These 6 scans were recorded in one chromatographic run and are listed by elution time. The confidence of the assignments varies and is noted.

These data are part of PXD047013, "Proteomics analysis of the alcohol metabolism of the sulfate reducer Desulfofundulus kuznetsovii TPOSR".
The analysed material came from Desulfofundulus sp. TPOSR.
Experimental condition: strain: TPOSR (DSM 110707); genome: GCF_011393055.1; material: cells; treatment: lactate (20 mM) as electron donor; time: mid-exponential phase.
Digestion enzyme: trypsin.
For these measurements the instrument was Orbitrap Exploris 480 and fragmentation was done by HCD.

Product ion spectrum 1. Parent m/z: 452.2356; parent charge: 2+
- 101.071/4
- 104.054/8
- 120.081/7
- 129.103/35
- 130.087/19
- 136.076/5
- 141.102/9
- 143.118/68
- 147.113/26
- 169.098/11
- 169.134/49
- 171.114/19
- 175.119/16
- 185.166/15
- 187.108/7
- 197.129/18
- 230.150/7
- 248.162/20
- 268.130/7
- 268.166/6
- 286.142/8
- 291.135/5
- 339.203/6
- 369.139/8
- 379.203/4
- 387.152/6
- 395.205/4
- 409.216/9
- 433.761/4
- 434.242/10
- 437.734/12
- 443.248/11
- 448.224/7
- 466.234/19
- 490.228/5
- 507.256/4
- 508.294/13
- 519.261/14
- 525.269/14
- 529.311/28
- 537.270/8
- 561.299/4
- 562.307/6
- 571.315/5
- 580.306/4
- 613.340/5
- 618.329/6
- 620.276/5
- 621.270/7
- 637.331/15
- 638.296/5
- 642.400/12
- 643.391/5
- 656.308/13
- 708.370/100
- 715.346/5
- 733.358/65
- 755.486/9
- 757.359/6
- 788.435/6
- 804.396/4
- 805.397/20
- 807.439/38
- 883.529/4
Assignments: 147.113 y1+ +K | 248.162 y2+ +T | 379.203 y3+ +M | 448.224 y4+ +S[Dehydrated] | 519.261 y5+ +A | 618.329 y6+ +V | 733.358 y7+ +D | 171.114 b2+ +GL | 286.142 b3+ +D | 525.269 b6+ +VAS[Dehydrated] | 656.308 b7+ +M | 757.359 b8+ +T | 129.103 y1-H2O+ | 130.087 y1-NH3+ | 230.150 y2-H2O+ | 715.346 y7-H2O+ | 268.130 b3-H2O+ | 507.256 b6-H2O+ | 638.296 b7-H2O+ | 143.118 a2+ | 104.054 immonium M
Peptide: GLDVAS[Dehydrated]MTK (tentative) / GLD[Dehydrated]VASMTK (doubtful)

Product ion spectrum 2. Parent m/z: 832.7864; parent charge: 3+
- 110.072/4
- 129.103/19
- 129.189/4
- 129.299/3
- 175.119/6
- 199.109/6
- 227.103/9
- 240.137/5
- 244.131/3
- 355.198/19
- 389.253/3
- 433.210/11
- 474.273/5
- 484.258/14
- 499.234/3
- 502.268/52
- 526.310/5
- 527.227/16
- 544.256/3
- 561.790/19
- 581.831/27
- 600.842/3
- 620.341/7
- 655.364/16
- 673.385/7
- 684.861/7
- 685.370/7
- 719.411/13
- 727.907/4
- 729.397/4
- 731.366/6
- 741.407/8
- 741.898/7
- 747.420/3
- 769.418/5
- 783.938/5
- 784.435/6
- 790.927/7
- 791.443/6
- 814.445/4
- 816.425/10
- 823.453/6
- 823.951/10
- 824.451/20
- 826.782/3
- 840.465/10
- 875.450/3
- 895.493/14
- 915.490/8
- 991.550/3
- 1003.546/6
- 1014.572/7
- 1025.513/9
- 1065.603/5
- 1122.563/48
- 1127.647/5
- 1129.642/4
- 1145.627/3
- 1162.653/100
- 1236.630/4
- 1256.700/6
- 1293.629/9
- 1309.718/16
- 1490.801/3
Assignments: 175.119 y1+ +R | 502.268 y4+ +TPE | 729.397 y7+ +GGL | 816.425 y8+ +S | 915.490 y9+ +V | 1014.572 y10+ +V | 1127.647 y11+ +I | 1256.700 y12+ +E | 655.364 b6+ | 875.450 b8+ +GY | 1003.546 b9+ +K | 620.341 b11++ +HV | 684.861 b12++ +E | 741.407 b13++ +I | 790.927 b14++ +V | 840.465 b15++ +V | 484.258 y4-H2O+ | 561.790 b10-H2O++ | 826.782 precursor-NH3+++ | 244.131 VSG internal | 110.072 immonium H | 685.370 b12++ iso1
Peptide: ARLDQAGYKHVEIVVSGGLTPER with an M+1 precursor (confident)
Monoisotopic mass: 2494.3292 Da; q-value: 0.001; Order not shown by the fragments: A1-A6, G7-Y8, H10-V11, G17-L19, T20-E22

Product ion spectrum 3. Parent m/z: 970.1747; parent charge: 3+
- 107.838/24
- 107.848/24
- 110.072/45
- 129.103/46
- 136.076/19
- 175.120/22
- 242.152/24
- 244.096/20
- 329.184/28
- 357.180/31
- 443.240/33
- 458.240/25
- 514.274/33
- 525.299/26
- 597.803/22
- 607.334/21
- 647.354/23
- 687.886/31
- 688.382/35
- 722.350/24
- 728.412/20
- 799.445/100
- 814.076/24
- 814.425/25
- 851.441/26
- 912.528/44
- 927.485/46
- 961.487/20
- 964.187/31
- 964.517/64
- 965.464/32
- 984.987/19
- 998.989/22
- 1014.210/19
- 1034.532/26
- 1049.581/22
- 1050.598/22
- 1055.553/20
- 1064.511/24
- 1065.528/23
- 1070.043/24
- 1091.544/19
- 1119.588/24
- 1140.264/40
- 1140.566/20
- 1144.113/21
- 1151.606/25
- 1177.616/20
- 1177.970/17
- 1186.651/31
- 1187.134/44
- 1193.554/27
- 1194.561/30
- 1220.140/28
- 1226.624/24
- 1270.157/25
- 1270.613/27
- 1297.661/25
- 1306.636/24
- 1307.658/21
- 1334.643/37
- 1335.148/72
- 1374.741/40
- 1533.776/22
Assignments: 175.120 y1+ +R | 443.240 y4+ +PNG | 514.274 y5+ +A | 728.412 y7+ +TL | 799.445 y8+ +A | 912.528 y9+ +I | 1049.581 y10+ +H | 525.299 y10++ | 1374.741 y13+ +PDL | 687.886 y13++ | 1151.606 y21++ | 1220.140 y22++ +H | 927.485 y25+++ +DII | 244.096 b3+ +AGD | 357.180 b4+ +I | 607.334 b6+ +IH | 722.350 b7+ +D | 1064.511 b10+ +QDV | 1193.554 b11+ +E | 1306.636 b12+ +I | 998.989 b18++ | 1055.553 b19++ +I | 329.184 a4+ | 647.354 PDLHIA internal | 110.072 immonium H | 688.382 y13++ iso1 | 1194.561 b11+ iso1
Peptide: AGDIIHDQDVEILN[Deamidated]PDLHIATLAPNGR (tentative) / AGDIIHDQDVEILNPDLHIATLAPNGR with an M+1 precursor (doubtful)

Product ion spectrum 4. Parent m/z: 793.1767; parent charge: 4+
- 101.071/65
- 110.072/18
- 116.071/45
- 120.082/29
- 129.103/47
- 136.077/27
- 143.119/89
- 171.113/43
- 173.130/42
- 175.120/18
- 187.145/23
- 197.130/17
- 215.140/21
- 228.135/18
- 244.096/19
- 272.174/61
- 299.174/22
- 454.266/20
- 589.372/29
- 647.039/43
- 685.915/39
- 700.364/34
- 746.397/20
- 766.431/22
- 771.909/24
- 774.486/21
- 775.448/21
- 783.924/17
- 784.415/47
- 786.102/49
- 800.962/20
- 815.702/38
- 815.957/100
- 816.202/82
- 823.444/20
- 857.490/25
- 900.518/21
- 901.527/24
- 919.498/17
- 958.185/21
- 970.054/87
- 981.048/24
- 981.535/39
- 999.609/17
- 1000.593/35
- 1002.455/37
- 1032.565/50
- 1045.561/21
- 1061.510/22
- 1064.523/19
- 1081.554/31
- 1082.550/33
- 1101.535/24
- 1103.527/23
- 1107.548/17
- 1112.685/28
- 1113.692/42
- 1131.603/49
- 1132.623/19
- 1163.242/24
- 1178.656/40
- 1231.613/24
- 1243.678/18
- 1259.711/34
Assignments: -
Peptide: unknown

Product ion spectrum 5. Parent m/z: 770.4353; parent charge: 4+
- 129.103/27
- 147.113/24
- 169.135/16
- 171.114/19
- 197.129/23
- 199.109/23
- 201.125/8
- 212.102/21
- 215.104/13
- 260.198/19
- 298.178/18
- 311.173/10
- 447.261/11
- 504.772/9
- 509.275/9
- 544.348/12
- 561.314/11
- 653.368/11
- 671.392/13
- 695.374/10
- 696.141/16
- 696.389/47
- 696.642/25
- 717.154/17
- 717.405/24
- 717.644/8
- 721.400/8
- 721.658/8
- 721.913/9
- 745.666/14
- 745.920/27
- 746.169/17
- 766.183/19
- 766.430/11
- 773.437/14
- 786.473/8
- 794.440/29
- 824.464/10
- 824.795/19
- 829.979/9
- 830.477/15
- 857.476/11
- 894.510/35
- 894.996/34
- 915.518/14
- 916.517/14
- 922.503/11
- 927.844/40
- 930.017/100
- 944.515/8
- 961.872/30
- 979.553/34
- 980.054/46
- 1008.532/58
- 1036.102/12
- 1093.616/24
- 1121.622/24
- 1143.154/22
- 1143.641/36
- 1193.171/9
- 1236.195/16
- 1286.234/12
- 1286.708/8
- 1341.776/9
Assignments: 147.113 y1+ +K | 260.198 y2+ +L | 1093.616 y20++ | 1236.195 y23++ +SVV | 824.464 y23+++ | 857.476 y24+++ +V | 927.844 y26+++ +PN | 696.141 y26++++ | 721.400 y27++++ +T | 745.666 y28++++ +P | 197.129 b2+ +VP | 298.178 b3+ +T | 509.275 b5+ +PN | 695.374 b7+ +VS | 794.440 b8+ +V | 1008.532 b10+ +VD | 129.103 y1-H2O+ | 169.135 a2+ | 766.183 precursor-NH3++++ | 311.173 PNV internal | 696.389 y26++++ iso1 | 696.642 y26++++ iso2 | 721.658 y27++++ iso1 | 721.913 y27++++ iso2 | 745.920 y28++++ iso1 | 746.169 y28++++ iso2 | 766.430 precursor-NH3++++ iso1 | 824.795 y23+++ iso1
Peptide: VPTPNVSVVDFVAQLSRPVTVE[Methyl]EVNGALK (doubtful) / VPTPNVSVVDFVAQLSRPVTVEE[Methyl]VNGALK (doubtful) / VPTPNVSVVDFVAQLSR[Methyl]PVTVEEVNGALK (doubtful)

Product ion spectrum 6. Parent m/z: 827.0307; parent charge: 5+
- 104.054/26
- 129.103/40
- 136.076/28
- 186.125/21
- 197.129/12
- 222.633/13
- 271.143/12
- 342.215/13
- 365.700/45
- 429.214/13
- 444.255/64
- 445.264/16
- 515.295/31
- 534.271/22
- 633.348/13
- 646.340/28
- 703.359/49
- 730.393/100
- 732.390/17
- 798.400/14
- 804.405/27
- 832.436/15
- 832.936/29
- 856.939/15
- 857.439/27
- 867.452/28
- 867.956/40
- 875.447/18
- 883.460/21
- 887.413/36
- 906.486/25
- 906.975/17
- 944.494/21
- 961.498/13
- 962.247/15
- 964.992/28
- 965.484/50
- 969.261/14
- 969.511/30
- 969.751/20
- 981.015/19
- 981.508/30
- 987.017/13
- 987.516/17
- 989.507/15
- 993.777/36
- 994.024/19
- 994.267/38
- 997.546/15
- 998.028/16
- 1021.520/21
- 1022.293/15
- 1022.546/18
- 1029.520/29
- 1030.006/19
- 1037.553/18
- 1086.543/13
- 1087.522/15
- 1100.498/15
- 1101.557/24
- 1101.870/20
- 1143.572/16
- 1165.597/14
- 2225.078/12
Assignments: -
Peptide: none found